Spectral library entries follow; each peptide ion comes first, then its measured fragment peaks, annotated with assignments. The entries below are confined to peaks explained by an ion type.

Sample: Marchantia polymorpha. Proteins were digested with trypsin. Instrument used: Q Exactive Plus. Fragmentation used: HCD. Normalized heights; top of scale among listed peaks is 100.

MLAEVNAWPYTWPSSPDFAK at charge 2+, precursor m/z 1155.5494
120.080|4 imm. F
129.102|5 y1-H2O
136.075|8 imm. Y
147.112|6 y1
159.092|5 imm. W
185.128|4 internal-LA
201.086|4 internal-AE
217.137|4 a2
218.149|5 y2
245.131|7 b2
285.155|5 internal-VNA
300.155|4 internal-AEV
316.169|9 b3
372.165|4 internal-NAW
417.215|5 a4
445.209|12 b4
577.296|13 y5
641.295|4 b6-NH3
664.325|5 y6
712.336|6 b7-NH3
729.354|14 b7
751.358|5 y7
848.413|57 y8
898.412|7 b8-NH3
915.447|7 b8
1034.485|13 y9
1135.528|8 y10
1395.654|100 y12
1581.724|26 y13
1652.762|7 y14
1766.786|8 y15
Reliability: 0.99